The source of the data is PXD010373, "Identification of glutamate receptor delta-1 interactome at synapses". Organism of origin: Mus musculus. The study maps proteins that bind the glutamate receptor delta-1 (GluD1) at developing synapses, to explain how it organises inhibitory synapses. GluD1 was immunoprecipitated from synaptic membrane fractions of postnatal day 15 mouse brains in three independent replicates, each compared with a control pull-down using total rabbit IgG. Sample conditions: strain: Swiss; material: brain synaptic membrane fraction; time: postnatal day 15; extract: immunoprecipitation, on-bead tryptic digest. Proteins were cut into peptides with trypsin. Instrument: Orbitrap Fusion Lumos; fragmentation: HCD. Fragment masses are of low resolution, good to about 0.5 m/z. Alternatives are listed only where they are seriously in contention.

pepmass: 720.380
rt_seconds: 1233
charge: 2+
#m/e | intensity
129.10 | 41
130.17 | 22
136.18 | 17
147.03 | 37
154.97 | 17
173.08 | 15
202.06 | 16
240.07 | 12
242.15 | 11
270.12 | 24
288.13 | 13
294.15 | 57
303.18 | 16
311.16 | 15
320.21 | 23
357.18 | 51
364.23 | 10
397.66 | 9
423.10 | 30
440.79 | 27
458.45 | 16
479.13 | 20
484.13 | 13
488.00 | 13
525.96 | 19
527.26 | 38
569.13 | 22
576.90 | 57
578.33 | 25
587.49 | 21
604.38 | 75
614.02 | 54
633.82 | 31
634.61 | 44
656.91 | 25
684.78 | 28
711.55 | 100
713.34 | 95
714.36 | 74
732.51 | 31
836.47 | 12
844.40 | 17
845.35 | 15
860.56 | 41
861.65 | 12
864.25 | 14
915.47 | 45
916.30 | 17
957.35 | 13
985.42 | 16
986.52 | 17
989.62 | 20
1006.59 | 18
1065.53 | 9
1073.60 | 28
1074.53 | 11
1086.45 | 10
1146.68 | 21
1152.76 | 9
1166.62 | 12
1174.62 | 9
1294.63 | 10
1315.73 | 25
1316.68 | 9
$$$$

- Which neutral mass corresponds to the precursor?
  Evaluating 2 × (m/z − 1.00728) gives 1438.745 Da.

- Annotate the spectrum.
  147.03: y(1) +K, 294.15: y(2) +F, 604.38: y(5) +PNV, 732.51: y(6) +K, 860.56: y(7) +K, 989.62: y(8) +E, 1152.76: y(9) +Y, 576.90: y(9)++, 634.61: y(10)++ +D, 173.08: b(2) +AT, 288.13: b(3) +D, 836.47: b(7), 1146.68: b(10) +PNV, 129.10: y(1)-H2O, 270.12: b(3)-H2O, 915.47: b(8)-H2O, 711.55: precursor-H2O++, 136.18: imm(Y), 861.65: y(7) 13C, 916.30: b(8)-H2O 13C

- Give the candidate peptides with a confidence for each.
  ATDYEKKPNVFK - 99%

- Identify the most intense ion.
  At m/z 711.55: precursor-H2O++, corresponding to the whole peptide after loss of water.

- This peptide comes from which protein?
  PH and SEC7 domain-containing protein 3 (Psd3, Q2PFD7), residues 845 to 856.

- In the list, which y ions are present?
  y1, y2, y5, y6, y7, y8, y9 and y10.

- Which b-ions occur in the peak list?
  b2, b3, b7 and b10.